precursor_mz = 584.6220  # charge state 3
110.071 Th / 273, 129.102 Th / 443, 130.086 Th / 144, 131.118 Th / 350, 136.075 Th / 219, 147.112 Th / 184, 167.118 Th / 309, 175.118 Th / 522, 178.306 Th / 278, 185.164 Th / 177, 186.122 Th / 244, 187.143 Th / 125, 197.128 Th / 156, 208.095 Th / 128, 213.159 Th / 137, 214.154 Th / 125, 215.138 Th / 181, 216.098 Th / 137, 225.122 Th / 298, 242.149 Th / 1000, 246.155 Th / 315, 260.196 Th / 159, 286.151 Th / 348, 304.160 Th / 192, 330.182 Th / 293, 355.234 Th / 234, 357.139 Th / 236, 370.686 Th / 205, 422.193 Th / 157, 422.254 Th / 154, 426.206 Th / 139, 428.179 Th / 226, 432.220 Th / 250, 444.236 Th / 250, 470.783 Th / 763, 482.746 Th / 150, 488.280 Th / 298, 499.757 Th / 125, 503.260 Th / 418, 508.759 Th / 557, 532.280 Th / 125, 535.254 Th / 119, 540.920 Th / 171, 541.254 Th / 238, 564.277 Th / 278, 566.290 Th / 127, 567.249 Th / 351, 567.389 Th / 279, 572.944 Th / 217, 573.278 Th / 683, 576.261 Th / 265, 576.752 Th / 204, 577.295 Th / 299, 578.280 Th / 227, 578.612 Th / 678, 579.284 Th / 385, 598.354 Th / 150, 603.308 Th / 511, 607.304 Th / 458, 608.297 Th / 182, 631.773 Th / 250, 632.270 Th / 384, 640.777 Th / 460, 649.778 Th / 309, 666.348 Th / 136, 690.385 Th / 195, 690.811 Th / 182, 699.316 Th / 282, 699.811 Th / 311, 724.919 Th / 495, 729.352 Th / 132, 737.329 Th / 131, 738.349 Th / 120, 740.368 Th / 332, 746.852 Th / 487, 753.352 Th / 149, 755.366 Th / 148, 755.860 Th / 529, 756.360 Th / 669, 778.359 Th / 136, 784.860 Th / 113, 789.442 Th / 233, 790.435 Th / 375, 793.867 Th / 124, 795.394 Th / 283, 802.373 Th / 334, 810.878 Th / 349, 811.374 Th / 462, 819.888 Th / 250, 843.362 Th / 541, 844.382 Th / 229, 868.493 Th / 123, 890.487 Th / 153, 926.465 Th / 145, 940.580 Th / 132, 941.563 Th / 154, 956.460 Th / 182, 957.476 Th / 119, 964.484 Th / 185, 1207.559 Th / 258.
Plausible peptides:
#1 IQLVEEELDRAQER + an aluminium ion in place of three protons (+23.958 Da) (site open) | 0.90
Observed mass: 1750.844 Da
Peak annotations:
175.118 y1
214.154 a2
225.122 b2-NH3
242.149 b2
286.151 y2-H2O
304.160 y2
330.182 y5^2
355.234 b3
432.220 y3
444.236 y7^2
499.757 y8-H2O^2
503.260 y4
508.759 y8^2
564.277 y9-H2O^2
573.278 y9^2
578.612 p-H2O^3
607.304 b5
640.777 y10-H2O^2
649.778 y10^2
690.811 y11-NH3^2
699.316 y11^2
699.811 y11^2 13C
746.852 y12-H2O^2
755.860 y12^2
756.360 y12^2 13C
810.878 y13-H2O^2
811.374 y13-NH3^2
819.888 y13^2

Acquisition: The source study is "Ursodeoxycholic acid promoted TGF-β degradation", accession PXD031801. The sample was taken from Mus musculus. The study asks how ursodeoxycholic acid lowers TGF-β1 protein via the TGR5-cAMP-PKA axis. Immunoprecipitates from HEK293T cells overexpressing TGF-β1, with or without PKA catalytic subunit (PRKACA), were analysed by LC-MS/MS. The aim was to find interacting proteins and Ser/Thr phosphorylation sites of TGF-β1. The proteins underwent trypsin digestion. Spectra were acquired by HCD fragmentation; the instrument was Orbitrap Fusion Lumos.